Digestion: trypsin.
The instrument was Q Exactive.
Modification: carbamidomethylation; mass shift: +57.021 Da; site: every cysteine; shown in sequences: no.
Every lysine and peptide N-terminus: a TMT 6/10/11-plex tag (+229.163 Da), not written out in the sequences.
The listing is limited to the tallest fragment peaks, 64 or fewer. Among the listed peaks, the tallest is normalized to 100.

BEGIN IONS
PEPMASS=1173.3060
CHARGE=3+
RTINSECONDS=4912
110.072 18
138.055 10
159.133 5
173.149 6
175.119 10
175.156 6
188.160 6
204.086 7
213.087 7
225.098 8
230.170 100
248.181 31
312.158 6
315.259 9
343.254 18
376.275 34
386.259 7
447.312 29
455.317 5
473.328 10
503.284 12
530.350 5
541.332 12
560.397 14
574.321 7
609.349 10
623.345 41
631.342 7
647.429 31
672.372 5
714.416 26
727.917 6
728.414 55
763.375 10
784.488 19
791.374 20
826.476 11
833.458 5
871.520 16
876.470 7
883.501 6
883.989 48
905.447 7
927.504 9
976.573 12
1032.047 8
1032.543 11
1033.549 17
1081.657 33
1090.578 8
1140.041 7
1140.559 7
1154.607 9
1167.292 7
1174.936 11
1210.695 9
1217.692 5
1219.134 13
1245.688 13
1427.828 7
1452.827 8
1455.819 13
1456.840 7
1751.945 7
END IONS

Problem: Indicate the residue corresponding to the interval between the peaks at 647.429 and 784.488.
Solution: Taking the difference yields 137.059, in agreement with histidine (H), residue mass 137.059.

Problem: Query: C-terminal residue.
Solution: K, lysine.

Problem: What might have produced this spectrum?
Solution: {"LCAGCPKPIPVDSPDLEEPLSHSIAK": "secure, 99%"}

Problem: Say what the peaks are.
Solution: {"imm(H)": 110.072, "internal PD": 213.087, "internal SH": 225.098, "tag ion": 230.170, "internal PVD": 312.158, "a1": 315.259, "b1": 343.254, "y1": 376.275, "y2": 447.312, "internal PK": 455.317, "b2": 503.284, "y8^2+": 541.332, "y3": 560.397, "b3": 574.321, "b7^2+": 623.345, "b4": 631.342, "y4": 647.429, "internal GCPK": 672.372, "b9^2+": 728.414, "a5": 763.375, "y5": 784.488, "b5": 791.374, "b11^2+": 826.476, "y6": 871.520, "y14^2+": 876.470, "b12^2+": 883.989, "b13^2+": 927.504, "y17^2+": 1032.047, "y17^2+ isotope": 1032.543, "b15^2+": 1033.549, "y8": 1081.657, "b17^2+": 1154.607, "p-18^3+": 1167.292, "y9": 1210.695, "a7": 1217.692, "b18^2+": 1219.134, "b7": 1245.688, "a9": 1427.828, "y11": 1452.827, "b9": 1455.819, "y14": 1751.945}

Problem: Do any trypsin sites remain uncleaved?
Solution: None were missed.